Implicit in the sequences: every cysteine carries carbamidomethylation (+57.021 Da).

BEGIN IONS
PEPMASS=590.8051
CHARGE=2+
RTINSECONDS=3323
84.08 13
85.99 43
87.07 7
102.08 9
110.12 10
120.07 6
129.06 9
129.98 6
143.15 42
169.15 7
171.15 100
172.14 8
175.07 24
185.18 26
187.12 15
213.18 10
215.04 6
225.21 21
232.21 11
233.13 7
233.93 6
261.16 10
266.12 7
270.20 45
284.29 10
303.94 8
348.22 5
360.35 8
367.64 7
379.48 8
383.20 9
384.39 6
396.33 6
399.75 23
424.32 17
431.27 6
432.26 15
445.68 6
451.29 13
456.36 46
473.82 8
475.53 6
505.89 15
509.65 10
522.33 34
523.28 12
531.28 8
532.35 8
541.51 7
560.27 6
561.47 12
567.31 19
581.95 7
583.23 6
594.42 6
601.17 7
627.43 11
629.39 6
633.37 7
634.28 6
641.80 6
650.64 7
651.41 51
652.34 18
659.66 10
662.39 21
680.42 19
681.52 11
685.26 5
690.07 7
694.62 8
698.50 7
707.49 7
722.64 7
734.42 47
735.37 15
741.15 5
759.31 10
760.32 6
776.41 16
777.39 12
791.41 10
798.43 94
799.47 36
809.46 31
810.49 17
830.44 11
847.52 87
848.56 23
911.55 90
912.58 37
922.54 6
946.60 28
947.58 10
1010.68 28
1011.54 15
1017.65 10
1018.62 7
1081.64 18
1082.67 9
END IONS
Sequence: VAVLM[Oxidation]EAFER, probability 0.99
Modified residues: oxidation on M5 | Molecular formula: C52H85N13O16S | Theoretical neutral mass: 1179.5958 Da | Precursor error: -0.1 ppm | Share of listed intensity explained: 49% | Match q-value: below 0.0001 | From protein: Uncharacterized protein (TGME49_289990, S8G8D8) | Position in protein: 330-339 | Species: Toxoplasma gondii
Fragment matches:
y1+	175.07
y3+	451.29
y4+	522.33
y5+	651.41
y6+	798.43
y6++	399.75
y7+	911.55
y7++	456.36
y8+	1010.68
y8++	505.89
y9+	1081.64
y9++	541.51
b2+	171.15
b3+	270.20
b4+	383.20
y5-H2O+	633.37
a2+	143.15
p-H2O++	581.95
Imm-L/I	85.99
Imm-F	120.07
y4+ iso1	523.28
y5+ iso1	652.34
y6+ iso1	799.47
y7+ iso1	912.58
y8+ iso1	1011.54
y9+ iso1	1082.67

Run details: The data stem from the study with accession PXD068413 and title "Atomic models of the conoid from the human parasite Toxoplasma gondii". The sample was sourced from Toxoplasma gondii. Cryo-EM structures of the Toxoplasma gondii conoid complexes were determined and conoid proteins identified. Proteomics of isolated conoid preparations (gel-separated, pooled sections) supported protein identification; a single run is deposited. The digestion used trypsin. MS/MS acquired on Orbitrap Eclipse. Low-resolution MS/MS; allow 0.5 m/z on fragment masses.